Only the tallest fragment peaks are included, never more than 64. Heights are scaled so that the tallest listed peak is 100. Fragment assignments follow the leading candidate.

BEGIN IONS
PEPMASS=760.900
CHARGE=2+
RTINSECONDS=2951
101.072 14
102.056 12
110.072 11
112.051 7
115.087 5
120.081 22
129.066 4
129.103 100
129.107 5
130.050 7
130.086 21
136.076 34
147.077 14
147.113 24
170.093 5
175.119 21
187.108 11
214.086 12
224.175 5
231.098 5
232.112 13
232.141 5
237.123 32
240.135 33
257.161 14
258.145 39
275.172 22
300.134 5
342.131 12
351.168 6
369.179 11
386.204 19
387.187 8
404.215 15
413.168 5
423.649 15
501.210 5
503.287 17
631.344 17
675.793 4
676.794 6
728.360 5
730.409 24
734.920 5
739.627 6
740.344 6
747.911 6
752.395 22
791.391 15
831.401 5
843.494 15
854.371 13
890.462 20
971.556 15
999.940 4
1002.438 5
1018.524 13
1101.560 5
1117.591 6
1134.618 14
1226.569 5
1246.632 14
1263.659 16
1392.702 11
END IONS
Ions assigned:
Imm-Q	101.072
Imm-E	102.056
y1-H2O	129.103
y1-NH3	130.086
Imm-Y	136.076
y1	147.113
b2-H2O	240.135
y2-H2O	257.161
b2	258.145
y2	275.172
b3-H2O	369.179
y3-H2O	386.204
b3	387.187
y3	404.215
y4	503.287
y5	631.344
y6	730.409
prec-NH3(2+)	752.395
b6	791.391
y7	843.494
b7	890.462
y8	971.556
b8	1018.524
b9	1117.591
y9	1134.618
b10	1246.632
y10	1263.659
y11	1392.702
Candidates, best first:
1. KEEYQLVQVEQK, secure, 99%
Modifications: none
Formula: C67H109N17O23
Explained intensity: 66%
Backbone bonds with an ion: 11 of 11
Taxon: Homo sapiens
Observed mass: 1519.785 Da
Order not shown by the fragments: none

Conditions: Sampled organism(s): Homo sapiens. Experimental condition: strain: K562; material: nuclear fraction; extract: total protein; method: nanoLC-MS/MS Q Exactive Plus, data-dependent. Precursors were fragmented using HCD.